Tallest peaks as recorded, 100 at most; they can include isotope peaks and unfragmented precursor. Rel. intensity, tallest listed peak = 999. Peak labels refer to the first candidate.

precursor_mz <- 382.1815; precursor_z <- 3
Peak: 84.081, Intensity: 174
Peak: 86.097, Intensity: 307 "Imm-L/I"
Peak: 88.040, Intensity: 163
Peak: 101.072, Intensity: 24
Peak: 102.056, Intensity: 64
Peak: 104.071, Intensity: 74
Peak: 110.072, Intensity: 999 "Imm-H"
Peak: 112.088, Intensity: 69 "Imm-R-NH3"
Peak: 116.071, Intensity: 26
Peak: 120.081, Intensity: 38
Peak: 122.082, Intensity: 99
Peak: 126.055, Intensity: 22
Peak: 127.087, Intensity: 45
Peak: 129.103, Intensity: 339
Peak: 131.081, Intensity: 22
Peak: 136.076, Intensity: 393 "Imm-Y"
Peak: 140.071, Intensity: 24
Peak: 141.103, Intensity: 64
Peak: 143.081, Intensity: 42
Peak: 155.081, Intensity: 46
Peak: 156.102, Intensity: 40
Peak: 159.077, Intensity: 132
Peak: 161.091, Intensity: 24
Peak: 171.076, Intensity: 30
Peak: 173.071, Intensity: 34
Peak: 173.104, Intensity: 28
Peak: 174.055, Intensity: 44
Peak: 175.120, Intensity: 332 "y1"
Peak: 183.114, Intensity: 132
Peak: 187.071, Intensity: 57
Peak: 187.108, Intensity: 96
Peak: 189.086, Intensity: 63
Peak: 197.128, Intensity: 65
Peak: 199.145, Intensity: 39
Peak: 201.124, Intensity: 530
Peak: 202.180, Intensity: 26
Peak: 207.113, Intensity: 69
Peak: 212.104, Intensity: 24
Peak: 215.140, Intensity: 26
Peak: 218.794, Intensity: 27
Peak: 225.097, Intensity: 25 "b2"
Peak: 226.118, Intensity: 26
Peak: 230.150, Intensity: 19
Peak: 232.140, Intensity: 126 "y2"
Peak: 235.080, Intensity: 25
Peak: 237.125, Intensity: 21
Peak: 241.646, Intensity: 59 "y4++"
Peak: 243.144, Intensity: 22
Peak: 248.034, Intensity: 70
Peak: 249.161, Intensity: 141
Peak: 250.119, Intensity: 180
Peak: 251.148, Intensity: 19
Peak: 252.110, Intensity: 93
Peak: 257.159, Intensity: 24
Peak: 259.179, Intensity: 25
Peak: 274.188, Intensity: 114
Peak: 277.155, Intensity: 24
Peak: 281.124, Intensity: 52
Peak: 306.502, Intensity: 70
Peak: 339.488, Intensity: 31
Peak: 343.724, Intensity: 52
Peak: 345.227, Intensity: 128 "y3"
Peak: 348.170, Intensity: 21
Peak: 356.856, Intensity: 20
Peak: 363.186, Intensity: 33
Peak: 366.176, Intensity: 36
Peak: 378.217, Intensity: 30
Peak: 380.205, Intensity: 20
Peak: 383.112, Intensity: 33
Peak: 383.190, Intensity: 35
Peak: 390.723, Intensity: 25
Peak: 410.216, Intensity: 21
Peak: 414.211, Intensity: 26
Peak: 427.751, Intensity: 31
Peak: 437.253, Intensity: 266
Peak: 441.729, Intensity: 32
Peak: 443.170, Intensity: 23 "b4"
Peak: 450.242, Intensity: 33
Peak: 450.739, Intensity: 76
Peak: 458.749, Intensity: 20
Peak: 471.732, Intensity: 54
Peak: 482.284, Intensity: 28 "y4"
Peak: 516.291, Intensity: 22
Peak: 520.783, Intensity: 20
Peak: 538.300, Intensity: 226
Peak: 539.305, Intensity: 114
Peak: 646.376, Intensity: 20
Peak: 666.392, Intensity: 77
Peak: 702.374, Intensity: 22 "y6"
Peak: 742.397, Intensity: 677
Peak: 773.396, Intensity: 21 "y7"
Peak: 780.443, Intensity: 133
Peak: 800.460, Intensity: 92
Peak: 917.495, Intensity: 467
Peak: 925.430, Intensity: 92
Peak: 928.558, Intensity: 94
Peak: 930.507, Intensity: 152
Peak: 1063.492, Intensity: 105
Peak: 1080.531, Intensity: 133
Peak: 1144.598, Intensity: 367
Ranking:
  HSM[Oxidation]AYGHIGR | 95%
Modifications: oxidation on M3 | Formula: C48H73N17O14S | Calculated monoisotopic mass: 1143.5244 Da | Error: -1.5 ppm | Backbone bonds with an ion: 7 of 9 | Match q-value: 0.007 | Protein's organism: Homo sapiens

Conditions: Material from Homo sapiens was analysed. Sample details: extract: MHC class I immunoprecipitated peptides. The experiment did not involve protease digestion of the sample. Instrument for these spectra: orbitrap.